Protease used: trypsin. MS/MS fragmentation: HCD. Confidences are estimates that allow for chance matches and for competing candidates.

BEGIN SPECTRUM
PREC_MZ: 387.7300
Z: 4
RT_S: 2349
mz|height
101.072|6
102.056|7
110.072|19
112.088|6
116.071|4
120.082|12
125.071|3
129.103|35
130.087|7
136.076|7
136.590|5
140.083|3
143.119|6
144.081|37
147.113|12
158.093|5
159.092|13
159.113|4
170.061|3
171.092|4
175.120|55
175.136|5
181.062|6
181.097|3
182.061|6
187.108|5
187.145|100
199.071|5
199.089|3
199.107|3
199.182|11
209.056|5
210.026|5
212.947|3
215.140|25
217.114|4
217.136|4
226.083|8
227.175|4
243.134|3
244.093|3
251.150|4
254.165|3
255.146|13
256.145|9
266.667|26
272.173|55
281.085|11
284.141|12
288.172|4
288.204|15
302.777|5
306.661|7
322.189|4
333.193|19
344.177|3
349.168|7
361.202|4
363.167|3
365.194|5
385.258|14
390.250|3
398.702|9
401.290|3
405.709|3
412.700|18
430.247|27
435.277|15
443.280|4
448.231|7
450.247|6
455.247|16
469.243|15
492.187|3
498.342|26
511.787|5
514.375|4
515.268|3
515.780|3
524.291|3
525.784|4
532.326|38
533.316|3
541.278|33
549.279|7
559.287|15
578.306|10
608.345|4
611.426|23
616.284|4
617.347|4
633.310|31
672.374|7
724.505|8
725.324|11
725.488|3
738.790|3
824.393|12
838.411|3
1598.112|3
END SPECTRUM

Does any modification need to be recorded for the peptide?
Nope.

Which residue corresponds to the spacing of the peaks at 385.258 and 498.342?
Gap 113.084: leucine or isoleucine (L/I), residue mass 113.084.

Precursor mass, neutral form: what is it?
1546.891 Da, i.e. (m/z − 1.00728) × 4.

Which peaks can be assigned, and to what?
imm Q at 101.072, imm E at 102.056, imm H at 110.072, imm R-NH3 at 112.088, y2++ at 136.590, y1-NH3+ at 158.093, a2+ at 159.113, y1+ at 175.120, b2+ at 187.108, y2-H2O+ at 254.165, y2-NH3+ at 255.146, y2+ at 272.173, y3+ at 385.258, b7++ at 412.700, b8++ at 469.243, y4+ at 498.342, b9++ at 525.784, y10-H2O++ at 608.345, y5+ at 611.426, y6+ at 724.505, b7+ at 824.393

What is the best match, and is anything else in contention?
1. VSKEQDHIIIIPR (0.99)

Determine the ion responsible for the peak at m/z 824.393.
That peak, m/z 824.393, is b7+: the first 7 residues (VSKEQDH), charge 1+.

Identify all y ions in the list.
y1, y2, y3, y4, y5 and y6.

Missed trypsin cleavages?
Uncut after K3; total 1.

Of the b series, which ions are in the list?
b2, b7, b8 and b9.